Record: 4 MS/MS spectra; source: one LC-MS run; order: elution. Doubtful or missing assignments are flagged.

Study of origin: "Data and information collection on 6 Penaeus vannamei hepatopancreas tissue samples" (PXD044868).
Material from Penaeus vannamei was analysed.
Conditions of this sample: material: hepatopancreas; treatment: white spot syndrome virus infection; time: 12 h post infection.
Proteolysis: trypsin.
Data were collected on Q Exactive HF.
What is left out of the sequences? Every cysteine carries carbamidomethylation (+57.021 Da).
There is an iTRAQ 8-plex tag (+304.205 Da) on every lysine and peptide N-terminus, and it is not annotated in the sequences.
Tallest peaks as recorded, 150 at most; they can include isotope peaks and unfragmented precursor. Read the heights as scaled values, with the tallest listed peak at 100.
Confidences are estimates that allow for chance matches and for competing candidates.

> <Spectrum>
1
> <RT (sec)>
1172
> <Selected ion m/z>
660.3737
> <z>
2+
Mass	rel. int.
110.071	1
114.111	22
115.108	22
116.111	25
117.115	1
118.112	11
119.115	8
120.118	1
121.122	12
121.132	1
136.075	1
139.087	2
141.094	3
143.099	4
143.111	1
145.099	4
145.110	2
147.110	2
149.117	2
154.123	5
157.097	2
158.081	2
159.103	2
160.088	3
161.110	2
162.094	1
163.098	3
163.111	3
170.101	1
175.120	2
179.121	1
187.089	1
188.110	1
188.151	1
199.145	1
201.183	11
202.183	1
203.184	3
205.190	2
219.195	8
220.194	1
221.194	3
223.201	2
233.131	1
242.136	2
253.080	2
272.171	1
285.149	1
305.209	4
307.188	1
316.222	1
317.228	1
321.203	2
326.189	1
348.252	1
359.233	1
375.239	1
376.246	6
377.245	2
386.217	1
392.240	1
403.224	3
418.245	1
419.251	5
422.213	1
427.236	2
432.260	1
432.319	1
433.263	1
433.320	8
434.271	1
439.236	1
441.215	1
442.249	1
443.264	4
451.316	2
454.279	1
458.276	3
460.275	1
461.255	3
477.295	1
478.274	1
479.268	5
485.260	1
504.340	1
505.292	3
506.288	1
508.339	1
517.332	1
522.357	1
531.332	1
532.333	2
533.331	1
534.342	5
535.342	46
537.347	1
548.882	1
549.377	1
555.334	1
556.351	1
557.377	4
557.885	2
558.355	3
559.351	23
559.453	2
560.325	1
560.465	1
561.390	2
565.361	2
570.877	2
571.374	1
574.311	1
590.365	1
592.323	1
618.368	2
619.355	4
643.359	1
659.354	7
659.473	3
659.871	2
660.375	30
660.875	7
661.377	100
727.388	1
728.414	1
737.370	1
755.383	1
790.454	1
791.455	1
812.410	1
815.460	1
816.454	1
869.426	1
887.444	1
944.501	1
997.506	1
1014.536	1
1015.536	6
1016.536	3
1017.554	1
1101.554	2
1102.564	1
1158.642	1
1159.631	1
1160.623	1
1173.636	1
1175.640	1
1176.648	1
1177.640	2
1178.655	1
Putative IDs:
- AESYGGK | moderate
Ion assignments:
- 114.111: reporter ion
- 115.108: reporter ion
- 116.111: reporter ion
- 117.115: reporter ion
- 118.112: reporter ion
- 119.115: reporter ion
- 120.118: reporter ion
- 121.122: reporter ion
- 136.075: imm(Y)
- 305.209: cleaved tag
- 348.252: a1
- 376.246: b1
- 451.316: y1
- 477.295: a2
- 505.292: b2
- 508.339: y2
- 565.361: y3
- 574.311: b3-H2O
- 592.323: b3
- 660.375: parent²⁺
- 660.875: parent²⁺+i
- 727.388: a4
- 728.414: y4
- 737.370: b4-H2O
- 755.383: b4
- 812.410: b5
- 815.460: y5
- 869.426: b6
- 944.501: y6

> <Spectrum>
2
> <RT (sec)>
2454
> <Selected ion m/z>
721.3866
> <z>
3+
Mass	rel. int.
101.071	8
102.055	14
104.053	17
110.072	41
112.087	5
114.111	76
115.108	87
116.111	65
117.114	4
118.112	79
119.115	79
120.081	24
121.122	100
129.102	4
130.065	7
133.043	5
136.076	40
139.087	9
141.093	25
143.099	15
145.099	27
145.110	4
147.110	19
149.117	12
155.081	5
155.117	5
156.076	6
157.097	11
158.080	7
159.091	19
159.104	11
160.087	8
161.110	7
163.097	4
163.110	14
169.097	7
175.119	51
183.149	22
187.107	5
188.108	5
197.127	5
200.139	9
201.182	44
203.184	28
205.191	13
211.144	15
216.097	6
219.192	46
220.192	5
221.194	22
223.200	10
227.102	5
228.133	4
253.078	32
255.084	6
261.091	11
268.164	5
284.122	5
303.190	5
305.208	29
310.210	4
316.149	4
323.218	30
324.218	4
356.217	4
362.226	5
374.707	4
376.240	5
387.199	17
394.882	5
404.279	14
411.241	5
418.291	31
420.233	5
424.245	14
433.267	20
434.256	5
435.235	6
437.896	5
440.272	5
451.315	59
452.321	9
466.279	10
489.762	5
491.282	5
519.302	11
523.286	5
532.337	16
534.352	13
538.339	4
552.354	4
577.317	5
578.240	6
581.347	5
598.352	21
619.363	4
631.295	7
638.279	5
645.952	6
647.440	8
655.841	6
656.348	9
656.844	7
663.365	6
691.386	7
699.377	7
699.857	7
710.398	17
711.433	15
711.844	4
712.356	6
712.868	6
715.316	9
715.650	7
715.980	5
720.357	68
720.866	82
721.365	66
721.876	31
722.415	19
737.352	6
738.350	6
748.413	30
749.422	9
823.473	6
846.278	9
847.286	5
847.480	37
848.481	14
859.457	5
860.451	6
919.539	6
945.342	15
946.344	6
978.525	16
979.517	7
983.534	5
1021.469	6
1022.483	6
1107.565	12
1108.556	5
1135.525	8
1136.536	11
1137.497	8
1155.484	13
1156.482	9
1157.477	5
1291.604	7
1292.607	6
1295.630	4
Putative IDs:
- QVSEVMEAGSQLM[Oxidation]K as its M+1 isotope | very high
Matched intensity: 35%
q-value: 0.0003
Protein: Dystonin (C7M84_001424, A0A423TTR8)
Protein's organism: Penaeus vannamei
Ion assignments:
- 101.071: imm(Q)
- 102.055: imm(E)
- 104.053: imm(M)
- 114.111: reporter ion
- 115.108: reporter ion
- 116.111: reporter ion
- 117.114: reporter ion
- 118.112: reporter ion
- 119.115: reporter ion
- 121.122: reporter ion
- 356.217: y3²⁺
- 433.267: b1
- 451.315: y1
- 452.321: y1+i
- 532.337: b2
- 534.352: y2-CH4SO
- 598.352: y2
- 619.363: b3
- 647.440: y3-CH4SO
- 711.433: y3
- 748.413: b4
- 749.422: b4+i
- 847.480: b5
- 848.481: b5+i
- 978.525: b6
- 983.534: y6
- 1107.565: b7

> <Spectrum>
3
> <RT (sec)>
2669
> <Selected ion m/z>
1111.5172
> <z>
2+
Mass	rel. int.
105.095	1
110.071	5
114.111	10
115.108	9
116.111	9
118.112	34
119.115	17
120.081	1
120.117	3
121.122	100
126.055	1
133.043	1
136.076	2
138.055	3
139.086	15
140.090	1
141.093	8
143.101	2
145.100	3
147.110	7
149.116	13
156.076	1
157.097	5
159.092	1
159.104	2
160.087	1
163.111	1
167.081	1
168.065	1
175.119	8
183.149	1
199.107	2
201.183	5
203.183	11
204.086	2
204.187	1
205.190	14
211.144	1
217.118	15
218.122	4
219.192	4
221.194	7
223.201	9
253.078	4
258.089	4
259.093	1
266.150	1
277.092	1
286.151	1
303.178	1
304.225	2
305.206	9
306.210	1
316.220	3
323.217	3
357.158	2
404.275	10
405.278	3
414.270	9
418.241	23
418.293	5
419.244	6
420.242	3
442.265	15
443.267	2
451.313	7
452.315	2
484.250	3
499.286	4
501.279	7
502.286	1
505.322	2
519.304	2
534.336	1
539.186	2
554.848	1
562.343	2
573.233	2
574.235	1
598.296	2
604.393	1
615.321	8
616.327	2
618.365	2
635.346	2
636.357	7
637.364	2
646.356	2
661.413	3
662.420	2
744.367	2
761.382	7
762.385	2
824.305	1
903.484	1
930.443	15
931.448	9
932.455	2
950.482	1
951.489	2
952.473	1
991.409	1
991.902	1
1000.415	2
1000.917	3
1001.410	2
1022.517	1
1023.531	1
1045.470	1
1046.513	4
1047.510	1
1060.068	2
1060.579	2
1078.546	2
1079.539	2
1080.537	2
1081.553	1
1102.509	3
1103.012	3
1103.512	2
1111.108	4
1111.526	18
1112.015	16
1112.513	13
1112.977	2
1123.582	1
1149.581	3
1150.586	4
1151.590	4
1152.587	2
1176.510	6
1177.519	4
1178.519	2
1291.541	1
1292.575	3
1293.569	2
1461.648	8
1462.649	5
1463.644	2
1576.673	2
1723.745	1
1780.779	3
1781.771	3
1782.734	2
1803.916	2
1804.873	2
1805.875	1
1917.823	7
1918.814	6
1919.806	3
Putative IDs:
- HGFDGLDMDWENPTQR | moderate
Ion assignments:
- 110.071: imm(H)
- 114.111: reporter ion
- 115.108: reporter ion
- 116.111: reporter ion
- 118.112: reporter ion
- 119.115: reporter ion
- 120.117: reporter ion
- 121.122: reporter ion
- 159.092: imm(W)
- 175.119: y1
- 286.151: y2-NH3
- 303.178: y2
- 414.270: a1
- 442.265: b1
- 443.267: b1+i
- 484.250: y4-NH3
- 499.286: b2
- 501.279: y4
- 502.286: y4+i
- 598.296: y5-NH3
- 615.321: y5
- 616.327: y5+i
- 618.365: a3
- 646.356: b3
- 744.367: y6
- 761.382: b4
- 762.385: b4+i
- 930.443: y7
- 931.448: y7+i
- 932.455: y7+2i
- 1045.470: y8
- 1046.513: b7
- 1047.510: b7+i
- 1102.509: parent-H2O²⁺
- 1103.012: parent-H2O²⁺+i
- 1103.512: parent-H2O²⁺+2i
- 1176.510: y9
- 1177.519: y9+i
- 1178.519: y9+2i
- 1291.541: y10
- 1292.575: b9
- 1293.569: b9+i
- 1461.648: y12
- 1462.649: y12+i
- 1463.644: y12+2i
- 1576.673: y13
- 1723.745: y14
- 1780.779: y15
- 1781.771: y15+i

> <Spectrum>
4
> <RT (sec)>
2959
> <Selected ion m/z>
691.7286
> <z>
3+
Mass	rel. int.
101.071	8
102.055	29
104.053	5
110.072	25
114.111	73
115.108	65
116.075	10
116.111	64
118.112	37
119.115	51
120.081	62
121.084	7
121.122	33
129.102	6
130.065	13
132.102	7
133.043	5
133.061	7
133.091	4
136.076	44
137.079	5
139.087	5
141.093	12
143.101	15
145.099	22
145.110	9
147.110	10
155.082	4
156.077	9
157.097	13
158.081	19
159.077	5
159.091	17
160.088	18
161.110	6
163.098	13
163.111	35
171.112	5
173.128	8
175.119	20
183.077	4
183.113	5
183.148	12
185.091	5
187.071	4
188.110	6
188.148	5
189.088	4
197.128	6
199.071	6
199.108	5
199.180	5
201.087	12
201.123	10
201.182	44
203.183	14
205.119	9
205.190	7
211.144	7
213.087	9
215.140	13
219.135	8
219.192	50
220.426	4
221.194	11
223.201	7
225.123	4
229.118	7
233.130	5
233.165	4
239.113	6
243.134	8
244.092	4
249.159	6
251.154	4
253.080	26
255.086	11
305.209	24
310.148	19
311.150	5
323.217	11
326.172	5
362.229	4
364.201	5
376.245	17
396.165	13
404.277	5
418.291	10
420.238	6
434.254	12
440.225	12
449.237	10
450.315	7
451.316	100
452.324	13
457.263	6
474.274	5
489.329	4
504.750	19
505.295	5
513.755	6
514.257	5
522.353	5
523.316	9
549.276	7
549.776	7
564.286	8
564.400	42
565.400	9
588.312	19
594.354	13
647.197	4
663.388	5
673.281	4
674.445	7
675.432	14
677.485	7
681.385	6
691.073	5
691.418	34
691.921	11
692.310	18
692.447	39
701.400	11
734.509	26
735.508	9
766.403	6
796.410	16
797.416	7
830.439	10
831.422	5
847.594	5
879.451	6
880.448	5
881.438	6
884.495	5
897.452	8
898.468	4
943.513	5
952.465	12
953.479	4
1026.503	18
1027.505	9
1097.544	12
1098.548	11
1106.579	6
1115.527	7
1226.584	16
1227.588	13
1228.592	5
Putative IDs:
- AFASDTEAELGLIK | very high
Mass error: +1.2 ppm
Matched intensity: 36%
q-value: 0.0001
Termini: one end was not made by the enzyme
Ion assignments:
- 102.055: imm(E)
- 114.111: reporter ion
- 115.108: reporter ion
- 116.111: reporter ion
- 118.112: reporter ion
- 119.115: reporter ion
- 121.122: reporter ion
- 376.245: b1
- 451.316: y1
- 523.316: b2
- 564.400: y2
- 565.400: y2+i
- 594.354: b3
- 677.485: y3
- 681.385: b4
- 734.509: y4
- 735.508: y4+i
- 796.410: b5
- 797.416: b5+i
- 847.594: y5
- 879.451: b6-H2O
- 880.448: b6-H2O+i
- 897.452: b6
- 1026.503: b7
- 1027.505: b7+i
- 1097.544: b8
- 1098.548: b8+i
- 1226.584: b9
- 1227.588: b9+i
- 1228.592: b9+2i